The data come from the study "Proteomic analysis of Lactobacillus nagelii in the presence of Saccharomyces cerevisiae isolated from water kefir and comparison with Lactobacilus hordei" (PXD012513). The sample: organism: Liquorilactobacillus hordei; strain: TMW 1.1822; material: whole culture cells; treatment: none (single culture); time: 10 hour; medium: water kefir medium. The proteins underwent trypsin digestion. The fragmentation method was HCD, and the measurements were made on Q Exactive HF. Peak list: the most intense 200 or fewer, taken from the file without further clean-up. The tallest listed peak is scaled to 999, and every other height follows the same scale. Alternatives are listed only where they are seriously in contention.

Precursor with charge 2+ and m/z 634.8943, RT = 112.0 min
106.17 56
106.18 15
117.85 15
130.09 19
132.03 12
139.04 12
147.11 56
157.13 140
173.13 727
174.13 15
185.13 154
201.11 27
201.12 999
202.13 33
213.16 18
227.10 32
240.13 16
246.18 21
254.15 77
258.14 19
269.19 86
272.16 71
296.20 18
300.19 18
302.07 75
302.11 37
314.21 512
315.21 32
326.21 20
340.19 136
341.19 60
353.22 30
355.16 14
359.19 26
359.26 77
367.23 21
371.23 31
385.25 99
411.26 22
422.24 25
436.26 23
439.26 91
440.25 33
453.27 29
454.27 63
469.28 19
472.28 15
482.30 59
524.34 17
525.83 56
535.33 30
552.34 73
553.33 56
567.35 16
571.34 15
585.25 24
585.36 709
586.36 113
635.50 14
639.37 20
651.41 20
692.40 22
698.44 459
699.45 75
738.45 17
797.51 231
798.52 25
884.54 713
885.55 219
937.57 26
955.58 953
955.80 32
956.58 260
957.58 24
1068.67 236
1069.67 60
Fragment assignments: 147.11 y1; 246.18 y2; 359.26 y3; 585.36 y5; 698.44 y6; 797.51 y7; 884.54 y8; 955.58 y9; 1068.67 y10; 201.12 b2; 314.21 b3; 385.25 b4; 472.28 b5; 571.34 b6; 130.09 y1-NH3; 567.35 y5-H2O; 937.57 y9-H2O; 469.28 y9-H2O 2+; 525.83 y10-H2O 2+; 296.20 b3-H2O; 367.23 b4-H2O; 454.27 b5-H2O; 553.33 b6-H2O; 173.13 a2; 157.13 internal IA-CO; 185.13 internal IA; 213.16 internal VL; 227.10 internal PE; 240.13 internal ASV-H2O; 254.15 internal IAS-H2O; 258.14 internal ASV; 272.16 internal IAS; 300.19 internal SVL; 340.19 internal LPE; 371.23 internal IASV; 439.26 internal VLPE; 453.27 internal LPEL; 174.13 a2 iso1; 202.13 b2 iso1; 315.21 b3 iso1; 586.36 y5 iso1; 699.45 y6 iso1; 885.55 y8 iso1; 956.58 y9 iso1; 957.58 y9 iso2; 1069.67 y10 iso1
Sequence: SLIASVLPELVK (confidence 99%)
PTMs: none
Formula: C59H105N13O17
Matched intensity: 89%
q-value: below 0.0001
Stretches of unproven order: S1-L2, P8-E9